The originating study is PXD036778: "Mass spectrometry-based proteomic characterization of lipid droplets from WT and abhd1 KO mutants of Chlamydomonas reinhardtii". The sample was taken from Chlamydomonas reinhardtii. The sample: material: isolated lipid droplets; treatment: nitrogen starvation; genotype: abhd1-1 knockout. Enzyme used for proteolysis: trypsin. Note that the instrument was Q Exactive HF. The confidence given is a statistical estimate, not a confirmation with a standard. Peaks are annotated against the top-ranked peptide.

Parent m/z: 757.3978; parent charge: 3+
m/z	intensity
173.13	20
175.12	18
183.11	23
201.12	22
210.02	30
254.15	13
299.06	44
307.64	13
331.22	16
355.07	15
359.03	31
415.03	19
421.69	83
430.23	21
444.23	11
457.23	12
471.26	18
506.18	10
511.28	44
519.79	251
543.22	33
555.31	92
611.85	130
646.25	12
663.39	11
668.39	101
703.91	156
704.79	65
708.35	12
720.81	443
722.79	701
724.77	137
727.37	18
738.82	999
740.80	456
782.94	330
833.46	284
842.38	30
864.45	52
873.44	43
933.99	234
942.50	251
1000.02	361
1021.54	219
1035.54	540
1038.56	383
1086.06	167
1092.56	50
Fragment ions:
175.12 y1
331.22 y2
471.26 y8++
1038.56 y9
519.79 y9++
555.31 y10++
611.85 y11++
668.39 y12++
703.91 y13++
782.94 y15++
833.46 y16++
942.50 y17++
1000.02 y18++
1035.54 y19++
1086.06 y20++
201.12 b2
1021.54 y9-NH3
511.28 y9-NH3++
933.99 y17-NH3++
183.11 b2-H2O
254.15 b3-H2O
173.13 a2
Best candidate: VTADW[+31.9898]TGTAILAPPGVVEERR
How sure: fairly confident
Elemental formula: C99H160N28O33; Monoisotopic mass: 2269.1703 Da; Error: +0.6 ppm; Species: Chlamydomonas reinhardtii; Precursor neutral mass: 2269.172 Da